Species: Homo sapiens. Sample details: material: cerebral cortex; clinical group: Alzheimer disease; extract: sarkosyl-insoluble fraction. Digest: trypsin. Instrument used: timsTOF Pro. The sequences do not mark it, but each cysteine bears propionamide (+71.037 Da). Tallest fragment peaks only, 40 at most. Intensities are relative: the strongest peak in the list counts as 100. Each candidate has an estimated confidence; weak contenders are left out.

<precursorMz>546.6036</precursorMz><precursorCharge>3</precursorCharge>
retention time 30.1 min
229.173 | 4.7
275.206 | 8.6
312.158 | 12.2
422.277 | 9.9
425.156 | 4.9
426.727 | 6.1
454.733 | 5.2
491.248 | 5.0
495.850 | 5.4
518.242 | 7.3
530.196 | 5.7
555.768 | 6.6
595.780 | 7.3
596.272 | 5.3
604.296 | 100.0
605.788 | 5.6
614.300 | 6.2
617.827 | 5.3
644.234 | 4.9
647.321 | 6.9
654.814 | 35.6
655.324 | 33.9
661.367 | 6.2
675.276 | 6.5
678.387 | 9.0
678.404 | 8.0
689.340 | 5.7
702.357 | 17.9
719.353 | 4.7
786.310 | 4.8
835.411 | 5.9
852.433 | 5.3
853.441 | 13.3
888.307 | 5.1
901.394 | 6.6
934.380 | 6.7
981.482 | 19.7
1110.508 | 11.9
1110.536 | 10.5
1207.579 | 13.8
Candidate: DTLTPEECQQFKK
Probability: 99%
Alternatives: nothing close
PTMs: only the fixed ones
Calculated mass: 1636.7767 Da
Share of listed intensity explained: 64%
Bond coverage: 8 of 12
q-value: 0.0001
Protein match: Septin-7 (SEPTIN7, Q16181)
Protein positions: 197-209
Taxon: Homo sapiens
Stretches of unproven order: D1-L3
What each peak is: 275.206 y2 | 312.158 b3-H2O | 422.277 y3 | 426.727 y6²⁺ | 491.248 y7²⁺ | 530.196 internal PEEC | 555.768 y8²⁺ | 595.780 y9-NH3²⁺ | 604.296 y9²⁺ | 654.814 y10²⁺ | 661.367 y5-NH3 | 678.387 y5 | 702.357 y11-H2O²⁺ | 786.310 internal PEECQQ | 835.411 y6-NH3 | 852.433 y6 | 981.482 y7 | 1110.536 y8 | 1207.579 y9